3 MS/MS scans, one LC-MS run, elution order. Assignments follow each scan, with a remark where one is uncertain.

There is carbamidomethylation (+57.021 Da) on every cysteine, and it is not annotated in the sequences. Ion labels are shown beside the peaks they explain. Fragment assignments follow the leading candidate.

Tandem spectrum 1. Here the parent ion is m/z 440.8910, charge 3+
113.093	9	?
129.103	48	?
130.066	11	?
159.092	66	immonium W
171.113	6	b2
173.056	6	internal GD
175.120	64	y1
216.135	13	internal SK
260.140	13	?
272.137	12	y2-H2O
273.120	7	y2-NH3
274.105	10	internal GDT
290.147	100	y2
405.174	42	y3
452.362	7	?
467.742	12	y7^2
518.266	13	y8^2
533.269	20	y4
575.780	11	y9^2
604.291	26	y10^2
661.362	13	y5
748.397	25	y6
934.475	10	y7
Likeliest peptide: IGDTWSKKDN(deam)R
Posterior probability: 0.99
Formula: C56H89N17O20 | Calculated monoisotopic mass: 1319.6470 Da | Precursor mass error: +3.2 ppm | From protein: Fibronectin (FN1, P02751)

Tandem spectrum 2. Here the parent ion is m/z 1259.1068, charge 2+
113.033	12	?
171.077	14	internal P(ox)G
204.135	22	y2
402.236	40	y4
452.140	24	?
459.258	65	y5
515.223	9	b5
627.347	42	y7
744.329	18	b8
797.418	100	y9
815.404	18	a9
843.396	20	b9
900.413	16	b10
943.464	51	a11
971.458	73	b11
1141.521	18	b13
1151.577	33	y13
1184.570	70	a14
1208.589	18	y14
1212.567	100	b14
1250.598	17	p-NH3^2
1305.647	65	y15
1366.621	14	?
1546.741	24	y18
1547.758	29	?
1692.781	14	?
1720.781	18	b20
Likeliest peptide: GDRGETGAVGAP(ox)GAPGPP(ox)GSP(ox)GPAGPTGK
Posterior probability: 0.70

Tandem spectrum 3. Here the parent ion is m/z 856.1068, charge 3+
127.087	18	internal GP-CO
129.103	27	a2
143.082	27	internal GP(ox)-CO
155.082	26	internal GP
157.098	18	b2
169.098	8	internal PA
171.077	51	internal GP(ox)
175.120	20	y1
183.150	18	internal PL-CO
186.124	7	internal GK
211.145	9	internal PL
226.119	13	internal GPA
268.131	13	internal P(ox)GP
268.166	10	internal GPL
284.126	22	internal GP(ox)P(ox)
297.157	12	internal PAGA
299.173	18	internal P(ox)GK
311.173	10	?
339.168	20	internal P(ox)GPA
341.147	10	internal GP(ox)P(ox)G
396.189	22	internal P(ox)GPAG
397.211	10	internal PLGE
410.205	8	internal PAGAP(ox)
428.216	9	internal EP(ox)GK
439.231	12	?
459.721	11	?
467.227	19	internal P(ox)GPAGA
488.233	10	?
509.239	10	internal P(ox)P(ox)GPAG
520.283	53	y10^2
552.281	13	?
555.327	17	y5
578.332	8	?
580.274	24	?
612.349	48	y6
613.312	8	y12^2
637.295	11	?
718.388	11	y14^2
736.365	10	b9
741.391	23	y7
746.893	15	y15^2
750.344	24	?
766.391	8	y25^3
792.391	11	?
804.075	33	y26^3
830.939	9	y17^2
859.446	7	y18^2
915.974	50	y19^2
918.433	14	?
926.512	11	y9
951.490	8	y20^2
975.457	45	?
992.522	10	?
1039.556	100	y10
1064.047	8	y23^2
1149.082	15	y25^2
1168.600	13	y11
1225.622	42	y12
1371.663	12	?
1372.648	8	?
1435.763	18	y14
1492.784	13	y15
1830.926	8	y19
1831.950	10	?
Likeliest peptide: VGP(ox)P(ox)GPAGAP(ox)GPAGPLGEP(ox)GKEGPP(ox)GLR
Posterior probability: 0.70

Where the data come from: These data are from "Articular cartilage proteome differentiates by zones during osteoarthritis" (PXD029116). The sample is from Homo sapiens. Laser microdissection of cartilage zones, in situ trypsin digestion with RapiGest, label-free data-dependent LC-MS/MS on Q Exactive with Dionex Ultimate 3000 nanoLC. Sample details: material: articular cartilage; extract: deep zone. The peptides come from proteins digested with trypsin. MS/MS acquired on Q Exactive.